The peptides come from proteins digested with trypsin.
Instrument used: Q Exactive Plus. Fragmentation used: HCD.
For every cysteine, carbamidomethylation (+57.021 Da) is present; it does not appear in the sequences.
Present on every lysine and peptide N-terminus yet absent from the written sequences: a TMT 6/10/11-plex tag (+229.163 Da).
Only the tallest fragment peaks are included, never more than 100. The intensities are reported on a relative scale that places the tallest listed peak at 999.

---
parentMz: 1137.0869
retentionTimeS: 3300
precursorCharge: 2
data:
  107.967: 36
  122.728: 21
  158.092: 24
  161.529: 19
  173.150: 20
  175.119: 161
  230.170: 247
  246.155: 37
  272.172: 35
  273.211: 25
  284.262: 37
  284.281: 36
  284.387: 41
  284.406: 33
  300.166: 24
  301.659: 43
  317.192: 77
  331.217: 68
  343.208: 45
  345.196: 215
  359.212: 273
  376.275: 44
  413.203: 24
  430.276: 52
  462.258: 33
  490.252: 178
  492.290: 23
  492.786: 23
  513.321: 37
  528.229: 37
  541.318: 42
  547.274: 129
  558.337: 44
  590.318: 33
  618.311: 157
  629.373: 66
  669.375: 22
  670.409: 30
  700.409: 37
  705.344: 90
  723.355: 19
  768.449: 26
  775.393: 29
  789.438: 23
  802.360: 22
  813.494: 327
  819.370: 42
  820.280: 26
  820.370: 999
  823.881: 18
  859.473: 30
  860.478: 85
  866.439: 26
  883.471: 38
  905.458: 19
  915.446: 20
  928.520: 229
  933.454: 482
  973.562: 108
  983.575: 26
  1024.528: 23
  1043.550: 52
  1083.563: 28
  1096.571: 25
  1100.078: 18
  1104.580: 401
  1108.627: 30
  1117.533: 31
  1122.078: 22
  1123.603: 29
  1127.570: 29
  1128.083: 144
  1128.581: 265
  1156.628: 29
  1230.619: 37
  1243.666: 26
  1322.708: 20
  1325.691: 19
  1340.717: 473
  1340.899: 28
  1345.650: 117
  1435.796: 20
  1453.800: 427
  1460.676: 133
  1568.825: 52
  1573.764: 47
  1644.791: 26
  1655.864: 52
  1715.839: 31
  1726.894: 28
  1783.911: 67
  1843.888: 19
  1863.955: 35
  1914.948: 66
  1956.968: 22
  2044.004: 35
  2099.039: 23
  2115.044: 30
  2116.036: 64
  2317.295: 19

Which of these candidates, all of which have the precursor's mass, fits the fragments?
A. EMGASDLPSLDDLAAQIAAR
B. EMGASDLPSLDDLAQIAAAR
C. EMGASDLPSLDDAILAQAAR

A; EMGASDLPSLDDLAAQIAAR. Series b and y, matched ions: 36 for A, 32 for B and 30 for C.

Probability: 99%
Fragment ions:
ion	m/z
y1	175.119
y2	246.155
y3	317.192
y4	430.276
y5	558.337
y6	629.373
y7	700.409
y8	813.494
y9	928.520
y10	1043.550
y11	1156.628
y12	1243.666
y13	1340.717
y14	1453.800
y15	1568.825
y16	1655.864
y17	1726.894
y18	1783.911
y19	1914.948
b1	359.212
b2	490.252
b3	547.274
b4	618.311
b5	705.344
b6	820.370
b7	933.454
b9	1117.533
b10	1230.619
b11	1345.650
b12	1460.676
b13	1573.764
b14	1644.791
b15	1715.839
b16	1843.888
b17	1956.968
b19	2099.039
y1-NH3	158.092
y3-NH3	300.166
y13-H2O	1322.708
y14-H2O	1435.796
b6-H2O	802.360
b7-H2O	915.446
a1	331.217
a2	462.258
a4	590.318
a7	905.458
precursor-H2O^2+	1128.083
precursor-NH3^2+	1128.581
int. SDLP	413.203
int. PSLDD	528.229
whole tag	230.170